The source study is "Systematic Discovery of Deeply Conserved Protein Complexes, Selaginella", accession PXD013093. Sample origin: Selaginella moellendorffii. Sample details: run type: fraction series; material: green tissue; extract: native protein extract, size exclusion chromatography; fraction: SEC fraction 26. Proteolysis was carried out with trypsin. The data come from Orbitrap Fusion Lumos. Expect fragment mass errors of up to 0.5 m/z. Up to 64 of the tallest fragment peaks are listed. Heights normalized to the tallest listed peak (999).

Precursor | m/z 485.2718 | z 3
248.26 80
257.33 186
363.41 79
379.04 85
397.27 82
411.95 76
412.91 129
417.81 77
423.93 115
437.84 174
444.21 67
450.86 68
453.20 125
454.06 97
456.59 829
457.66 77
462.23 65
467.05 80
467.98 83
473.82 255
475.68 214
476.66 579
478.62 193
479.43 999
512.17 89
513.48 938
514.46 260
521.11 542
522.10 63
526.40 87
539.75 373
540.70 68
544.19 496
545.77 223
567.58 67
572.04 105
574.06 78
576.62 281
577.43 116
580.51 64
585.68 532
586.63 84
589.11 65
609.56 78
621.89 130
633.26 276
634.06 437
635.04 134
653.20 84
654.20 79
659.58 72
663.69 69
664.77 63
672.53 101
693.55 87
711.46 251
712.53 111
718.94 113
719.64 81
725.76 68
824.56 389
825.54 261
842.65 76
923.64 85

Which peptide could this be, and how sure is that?
- QGVEEGELVPIRK (very strong, 99%)

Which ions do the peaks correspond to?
{"y4": 513.48, "y6++": 363.41, "y8++": 456.59, "y9++": 521.11, "y10++": 585.68, "y11+++": 423.93, "y12++": 663.69, "b8-H2O++": 412.91, "b9-H2O++": 462.23, "y4++ or a3": 257.33, "b11++ or y10-H2O++": 576.62, "p-H2O+++": 479.43, "y4 13C": 514.46}

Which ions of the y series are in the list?
y4, y6, y8, y9, y10, y11 and y12.

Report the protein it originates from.
PUM-HD domain-containing protein (SELMODRAFT_440485, D8RDM2), residues 507 to 519; the same sequence is also encoded elsewhere (other genes: 1).